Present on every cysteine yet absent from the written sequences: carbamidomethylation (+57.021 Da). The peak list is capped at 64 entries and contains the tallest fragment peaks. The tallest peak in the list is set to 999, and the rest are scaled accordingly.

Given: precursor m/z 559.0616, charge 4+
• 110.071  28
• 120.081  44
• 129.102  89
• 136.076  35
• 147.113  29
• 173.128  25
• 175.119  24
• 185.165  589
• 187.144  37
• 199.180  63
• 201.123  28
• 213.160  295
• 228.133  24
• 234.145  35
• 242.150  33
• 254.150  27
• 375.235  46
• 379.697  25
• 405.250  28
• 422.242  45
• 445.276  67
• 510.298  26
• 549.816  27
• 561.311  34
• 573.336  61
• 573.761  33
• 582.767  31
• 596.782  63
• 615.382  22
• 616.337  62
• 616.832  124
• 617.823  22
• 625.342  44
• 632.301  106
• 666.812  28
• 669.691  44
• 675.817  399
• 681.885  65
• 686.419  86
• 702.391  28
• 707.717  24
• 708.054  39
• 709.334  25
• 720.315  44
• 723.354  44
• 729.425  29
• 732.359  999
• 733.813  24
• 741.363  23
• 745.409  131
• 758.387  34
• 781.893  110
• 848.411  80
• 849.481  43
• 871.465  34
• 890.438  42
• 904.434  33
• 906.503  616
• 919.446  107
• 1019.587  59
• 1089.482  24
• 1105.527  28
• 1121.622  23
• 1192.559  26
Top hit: LIKECNIIQFTKPAETLSK, 90%
Modified residues: only the fixed ones
Calculated mass: 2232.2188 Da
Share of listed intensity explained: 17%
Cleavages seen: 8 of 18
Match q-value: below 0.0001
Source protein: Small subunit processome component 20 homolog (UTP20, O75691)
Protein's organism: Homo sapiens
Observed mass: 2232.217 Da
Stretches of unproven order: K3-N6, F10-K12, P13-L17
Peak labels: {"immonium F": 120.081, "y1-H2O": 129.102, "y1": 147.113, "a2": 199.180, "y2": 234.145, "b6²⁺": 379.697, "y10²⁺": 561.311, "y11-H2O²⁺": 616.337, "y11-NH3²⁺": 616.832, "y11²⁺": 625.342, "y17³⁺": 669.691, "y12²⁺": 681.885, "y13-H2O²⁺": 729.425, "b6-NH3": 741.363, "y7": 745.409, "b6": 758.387, "b7": 871.465, "y10": 1121.622}

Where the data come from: Organism(s): Homo sapiens. Digested with trypsin. Fragmentation was carried out by HCD, with Orbitrap Fusion Lumos as the instrument.